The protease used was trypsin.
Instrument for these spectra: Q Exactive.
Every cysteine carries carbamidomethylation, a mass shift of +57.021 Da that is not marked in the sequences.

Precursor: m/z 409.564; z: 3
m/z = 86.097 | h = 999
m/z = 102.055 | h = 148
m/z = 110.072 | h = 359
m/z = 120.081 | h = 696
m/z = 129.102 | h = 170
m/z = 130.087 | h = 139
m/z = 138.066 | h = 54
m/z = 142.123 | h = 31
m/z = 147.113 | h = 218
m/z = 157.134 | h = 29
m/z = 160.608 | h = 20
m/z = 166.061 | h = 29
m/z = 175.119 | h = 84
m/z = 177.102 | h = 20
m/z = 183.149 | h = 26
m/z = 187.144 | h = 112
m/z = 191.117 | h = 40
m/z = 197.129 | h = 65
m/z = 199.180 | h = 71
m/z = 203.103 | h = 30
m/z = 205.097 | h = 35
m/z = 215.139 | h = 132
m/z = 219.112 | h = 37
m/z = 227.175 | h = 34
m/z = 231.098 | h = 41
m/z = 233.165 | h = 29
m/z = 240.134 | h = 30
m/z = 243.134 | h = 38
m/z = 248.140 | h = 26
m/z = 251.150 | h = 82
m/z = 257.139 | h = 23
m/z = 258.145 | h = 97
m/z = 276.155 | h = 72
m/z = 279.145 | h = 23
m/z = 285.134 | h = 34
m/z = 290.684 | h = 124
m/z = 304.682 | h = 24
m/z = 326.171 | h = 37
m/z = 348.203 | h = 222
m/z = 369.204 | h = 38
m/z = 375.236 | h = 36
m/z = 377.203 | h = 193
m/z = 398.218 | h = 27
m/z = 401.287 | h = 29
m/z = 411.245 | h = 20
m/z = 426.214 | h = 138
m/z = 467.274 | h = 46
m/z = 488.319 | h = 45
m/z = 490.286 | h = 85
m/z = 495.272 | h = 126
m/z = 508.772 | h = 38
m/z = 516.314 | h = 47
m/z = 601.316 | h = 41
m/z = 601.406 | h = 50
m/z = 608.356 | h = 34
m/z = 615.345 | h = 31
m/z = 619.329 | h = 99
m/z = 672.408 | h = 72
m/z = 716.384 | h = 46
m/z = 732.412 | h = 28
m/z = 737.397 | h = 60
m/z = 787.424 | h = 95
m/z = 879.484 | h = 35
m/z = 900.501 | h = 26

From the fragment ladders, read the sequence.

The neutral mass is 1225.670 Da for the 3+ precursor at m/z 409.564.

Reading the y ions from the C-terminus, with water plus a proton (19.018) as the start:
y1 147.113: +128.095 = K
y2 276.155: +129.042 = E
y3 377.203: +101.048 = T
y4 490.286: +113.083 = L/I
y5 619.329: +129.043 = E
y6 732.412: +113.083 = L/I
y7 879.484: +147.072 = F
Last y -> MH+ (whole peptide): 347.19 = a stretch of undetermined residues

b series, N-terminal residue first, counted from a proton (1.007):
b? 348.203: +347.196 = a stretch of undetermined residues
b? 495.272: +147.069 = F
b? 608.356: +113.084 = L/I
b? 737.397: +129.041 = E

The steps fix (347.196 Da)FLELTEK, where a mass stands for residues that they leave open. Each L may be isoleucine.

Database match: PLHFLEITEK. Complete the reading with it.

347.196 Da is PLH, whose residues add up to 347.196.
The peptide's calculated mass is 1225.671 Da.

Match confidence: firm
Identified fragments:
- L/I immonium, 86.10
- F immonium, 120.08
- H immonium, 110.07
- b3, 348.20
- y1, 147.11
- y3, 377.20
- y1-H2O, 129.10
- E immonium, 102.06
- y1-NH3, 130.09
- internal IT, 215.14
- b4, 495.27
- internal IT-CO, 187.14
- y5, 619.33
- y2-H2O, 258.15
- y4, 490.29
- internal LH, 251.15
- y2, 276.16
- internal IT-H2O, 197.13
- b6, 737.40
- a4, 467.27
- internal TE, 231.10
- y5-H2O, 601.32
- internal LE, 243.13
- b6 2+, 369.20
- y8 2+, 508.77
- y7, 879.48
- b5, 608.36
- internal HF, 285.13
- internal TE-CO, 203.10
- y6, 732.41
- internal LHF, 398.22
- a2, 183.15
- b4 2+, 248.14
- b5 2+, 304.68
- internal HF-CO, 257.14